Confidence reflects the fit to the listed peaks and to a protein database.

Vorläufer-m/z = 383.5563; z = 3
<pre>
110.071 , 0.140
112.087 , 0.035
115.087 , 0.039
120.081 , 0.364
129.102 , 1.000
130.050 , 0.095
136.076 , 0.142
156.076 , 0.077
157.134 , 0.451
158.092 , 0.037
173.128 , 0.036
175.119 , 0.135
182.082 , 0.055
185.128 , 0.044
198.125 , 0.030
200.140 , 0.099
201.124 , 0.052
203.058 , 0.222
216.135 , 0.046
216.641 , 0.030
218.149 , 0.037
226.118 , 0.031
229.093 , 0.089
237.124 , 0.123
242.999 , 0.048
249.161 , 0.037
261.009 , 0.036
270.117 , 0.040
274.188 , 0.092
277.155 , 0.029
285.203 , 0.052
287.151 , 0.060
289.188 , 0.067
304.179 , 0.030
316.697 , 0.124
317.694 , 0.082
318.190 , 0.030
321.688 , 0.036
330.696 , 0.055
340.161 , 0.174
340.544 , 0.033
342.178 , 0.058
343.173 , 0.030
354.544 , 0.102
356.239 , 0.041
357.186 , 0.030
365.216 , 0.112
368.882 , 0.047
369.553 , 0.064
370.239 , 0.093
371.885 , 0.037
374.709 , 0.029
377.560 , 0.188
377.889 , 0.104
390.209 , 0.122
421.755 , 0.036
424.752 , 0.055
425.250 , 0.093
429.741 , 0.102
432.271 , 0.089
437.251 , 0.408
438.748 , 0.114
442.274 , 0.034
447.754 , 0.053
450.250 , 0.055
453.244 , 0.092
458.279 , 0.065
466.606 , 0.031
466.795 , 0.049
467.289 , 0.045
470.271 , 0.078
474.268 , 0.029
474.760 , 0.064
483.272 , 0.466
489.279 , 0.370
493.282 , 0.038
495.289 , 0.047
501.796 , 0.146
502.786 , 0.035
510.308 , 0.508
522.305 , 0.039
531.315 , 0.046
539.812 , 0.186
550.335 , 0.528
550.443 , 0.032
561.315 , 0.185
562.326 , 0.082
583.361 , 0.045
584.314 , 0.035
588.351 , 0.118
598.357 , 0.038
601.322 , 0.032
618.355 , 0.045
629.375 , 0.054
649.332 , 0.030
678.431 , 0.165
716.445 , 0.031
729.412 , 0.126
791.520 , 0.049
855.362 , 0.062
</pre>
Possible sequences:
  (+42.01)-SFRKVVRQS 99%
Precursor error: +0.8 ppm; Cleavages seen: 7 of 8; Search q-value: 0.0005
Peaks accounted for: 112.087 = immonium R-NH3; 120.081 = immonium F; 130.050 = b1; 321.688 = b5-H2O++; 330.696 = b5++; 340.544 = y8+++; 377.560 = p-H2O+++; 390.209 = y3; 432.271 = internal FRK; 458.279 = b7++; 489.279 = y4; 501.796 = y8-NH3++; 510.308 = y8++; 522.305 = b8++; 561.315 = b4; 588.351 = y5; 716.445 = y6

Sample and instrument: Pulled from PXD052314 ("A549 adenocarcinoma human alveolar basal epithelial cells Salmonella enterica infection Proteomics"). Organisms in this study: Escherichia coli and Homo sapiens. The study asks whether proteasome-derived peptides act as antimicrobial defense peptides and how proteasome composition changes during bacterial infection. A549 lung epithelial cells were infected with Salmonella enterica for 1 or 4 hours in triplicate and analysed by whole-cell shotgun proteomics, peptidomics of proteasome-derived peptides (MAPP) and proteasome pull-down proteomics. Sample details: strain: A549; material: cells. The experiment did not involve protease digestion of the sample. Spectra were recorded on Orbitrap Exploris 480 using HCD fragmentation.